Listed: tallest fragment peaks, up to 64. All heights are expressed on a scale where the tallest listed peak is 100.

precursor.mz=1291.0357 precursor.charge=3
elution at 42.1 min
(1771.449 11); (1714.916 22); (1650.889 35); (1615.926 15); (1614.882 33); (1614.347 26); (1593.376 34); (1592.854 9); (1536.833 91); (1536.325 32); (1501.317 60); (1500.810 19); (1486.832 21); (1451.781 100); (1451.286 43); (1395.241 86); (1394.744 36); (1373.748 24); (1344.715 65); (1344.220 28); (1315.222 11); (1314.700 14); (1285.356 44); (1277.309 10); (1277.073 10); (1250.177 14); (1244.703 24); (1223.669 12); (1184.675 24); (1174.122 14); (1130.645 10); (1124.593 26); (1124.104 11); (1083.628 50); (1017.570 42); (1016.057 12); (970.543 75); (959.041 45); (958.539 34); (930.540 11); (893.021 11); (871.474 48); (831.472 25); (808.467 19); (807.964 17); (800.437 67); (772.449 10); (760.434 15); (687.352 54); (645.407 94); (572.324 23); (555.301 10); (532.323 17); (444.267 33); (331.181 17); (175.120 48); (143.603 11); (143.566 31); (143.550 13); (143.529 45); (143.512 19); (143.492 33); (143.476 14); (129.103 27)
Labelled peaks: y1 +R = 175.12, y5 = 532.32, y6 +L = 645.41, y7 +D = 760.43, y8 +A = 831.47, y9 +V = 930.54, y10 +S = 1017.57, y12 +NI = 1244.70, y13 +E = 1373.75, y14 +L = 1486.83, y15^2 +K = 807.96, y17^2 +GI = 893.02, y18^2 +M = 958.54, y19^2 +D = 1016.06, y26^2 = 1344.22, y27^2 +T = 1394.74, y28^2 +L = 1451.29, y29^2 +V = 1500.81, y30^2 +A = 1536.33, b3 +KAM = 331.18, b4 +L = 444.27, b5 +Q = 572.32, b6 +D = 687.35, b7 +I = 800.44, b8 +A = 871.47, b9 +V = 970.54, b10 +L = 1083.63, b11 +T = 1184.68, b5-NH3 = 555.30, precursor-NH3^3 = 1285.36, y15^2 M+1 = 808.47, y18^2 M+1 = 959.04, y26^2 M+1 = 1344.72, y27^2 M+1 = 1395.24, y28^2 M+1 = 1451.78, y29^2 M+1 = 1501.32, y30^2 M+1 = 1536.83
First choice: KAMLQDIAVLTGGQVVSEDMGIKLENISVADLGTAKR (confidence 99%)
Elemental formula: C166H288N46O55S2; Precursor error: +6.7 ppm; Backbone bonds with an ion: 23 of 36; Protein's organism: Nitratidesulfovibrio vulgaris; Precursor neutral mass: 3870.085 Da

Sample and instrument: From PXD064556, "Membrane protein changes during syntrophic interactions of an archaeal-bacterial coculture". Organisms in this study: Nitratidesulfovibrio vulgaris str. Hildenborough and Methanococcus maripaludis S2. Sample conditions: material: whole cells; medium: CCMA medium, anaerobic, 37 °C; time: stationary phase. Protease: trypsin. Setup: Orbitrap Exploris 480, HCD.